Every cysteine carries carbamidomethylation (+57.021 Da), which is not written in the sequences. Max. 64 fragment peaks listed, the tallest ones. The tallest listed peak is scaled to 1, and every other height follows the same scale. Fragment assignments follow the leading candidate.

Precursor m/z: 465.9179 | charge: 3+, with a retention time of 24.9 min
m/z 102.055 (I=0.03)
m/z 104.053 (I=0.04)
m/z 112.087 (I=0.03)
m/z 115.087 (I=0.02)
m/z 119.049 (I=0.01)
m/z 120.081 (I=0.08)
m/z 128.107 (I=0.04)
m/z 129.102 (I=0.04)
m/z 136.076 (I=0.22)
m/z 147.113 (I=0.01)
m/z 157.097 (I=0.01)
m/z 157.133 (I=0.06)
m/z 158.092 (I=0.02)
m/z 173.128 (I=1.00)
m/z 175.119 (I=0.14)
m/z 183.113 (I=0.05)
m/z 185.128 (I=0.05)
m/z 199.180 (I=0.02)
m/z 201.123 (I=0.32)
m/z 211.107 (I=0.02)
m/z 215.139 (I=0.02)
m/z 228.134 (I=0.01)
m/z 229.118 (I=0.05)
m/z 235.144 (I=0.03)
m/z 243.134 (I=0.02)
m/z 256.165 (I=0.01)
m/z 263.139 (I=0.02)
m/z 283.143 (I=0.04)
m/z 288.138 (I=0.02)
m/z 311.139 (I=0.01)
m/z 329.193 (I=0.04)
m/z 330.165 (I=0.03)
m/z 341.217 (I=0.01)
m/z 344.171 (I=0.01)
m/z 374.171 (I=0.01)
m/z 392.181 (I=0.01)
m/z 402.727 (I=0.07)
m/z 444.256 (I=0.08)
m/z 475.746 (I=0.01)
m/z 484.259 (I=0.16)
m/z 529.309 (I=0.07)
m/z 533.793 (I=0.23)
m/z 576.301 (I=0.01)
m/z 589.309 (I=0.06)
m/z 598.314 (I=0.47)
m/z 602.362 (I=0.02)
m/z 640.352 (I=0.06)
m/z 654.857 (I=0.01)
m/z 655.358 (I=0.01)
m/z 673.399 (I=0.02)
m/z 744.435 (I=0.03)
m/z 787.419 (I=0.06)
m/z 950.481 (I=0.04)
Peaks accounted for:
* 175.12 = y1
* 444.26 = y4
* 329.19 = y6 2+
* 402.73 = y7 2+
* 484.26 = y8 2+
* 533.79 = y9 2+
* 598.31 = y10 2+
* 654.86 = y11 2+
* 201.12 = b2
* 330.17 = b3
* 158.09 = y1-NH3
* 640.35 = y6-NH3
* 787.42 = y7-NH3
* 950.48 = y8-NH3
* 475.75 = y8-NH3 2+
* 589.31 = y10-H2O 2+
* 183.11 = b2-H2O
* 173.13 = a2
* 211.11 = int(EV-H2O)
* 215.14 = int(LE-CO)
* 229.12 = int(EV)
* 235.14 = int(VY-CO)
* 243.13 = int(LE)
* 263.14 = int(VY)
* 283.14 = int(YF-CO)
* 311.14 = int(YF)
* 374.17 = int(EVY-H2O)
* 392.18 = int(EVY)
* 102.06 = immonium E
* 112.09 = immonium R-NH3
* 120.08 = immonium F
* 136.08 = immonium Y
* 655.36 = y11 2+ 13C
Top hit: SLEVYFGRPTAR
Assignment confidence: 99%
Runners-up: none found
Formula: C63H98N18O18 | Calculated mass: 1394.7306 Da | Precursor error: +0.9 ppm | Intensity explained: 87% | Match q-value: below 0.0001 | Protein: Small ribosomal subunit protein uS9 (rpsI, B6ELJ4) | Protein positions: 34-45 | Neutral mass: 1394.732 Da
Probable co-eluting peptide: ALAASINLR (2+, m/z 464.78): b2 185.13, b3 256.17, y5 602.36, y6 673.40, y7 744.44

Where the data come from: The analysed material came from Aliivibrio salmonicida LFI1238. Protein cleavage by trypsin. How were the spectra acquired? On Q Exactive, using HCD.